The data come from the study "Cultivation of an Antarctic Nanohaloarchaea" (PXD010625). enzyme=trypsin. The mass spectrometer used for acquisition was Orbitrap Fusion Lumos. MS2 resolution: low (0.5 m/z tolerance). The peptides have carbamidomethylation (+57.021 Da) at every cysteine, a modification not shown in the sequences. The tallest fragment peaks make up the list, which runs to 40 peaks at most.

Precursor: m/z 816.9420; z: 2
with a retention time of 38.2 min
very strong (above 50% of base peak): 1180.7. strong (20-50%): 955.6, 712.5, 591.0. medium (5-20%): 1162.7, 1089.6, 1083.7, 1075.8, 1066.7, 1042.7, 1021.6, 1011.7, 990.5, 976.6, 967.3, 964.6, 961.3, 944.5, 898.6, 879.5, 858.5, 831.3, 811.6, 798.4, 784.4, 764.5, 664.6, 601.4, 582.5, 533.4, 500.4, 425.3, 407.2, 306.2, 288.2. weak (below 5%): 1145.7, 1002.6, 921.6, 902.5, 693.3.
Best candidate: FGTFPQGSVPDVLLR (prob. 99%)
Mods: none
Elemental formula: C76H117N19O21
Mass error: +1.4 ppm
Cleavages seen: 8 of 14
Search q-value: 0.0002
Order not shown by the fragments: F1-T3, P10-D11, V12-R15
Fragment matches: 288.2 = b3-H2O or y2; 306.2 = b3; 425.3 = a4; 500.4 = y4; 591.0 = y11++; 664.6 = y12++; 712.5 = y6; 811.6 = y7; 898.6 = y8; 921.6 = b9; 955.6 = y9; 990.5 = a10; 1066.7 = y10-NH3; 1083.7 = y10; 1162.7 = y11-H2O; 1180.7 = y11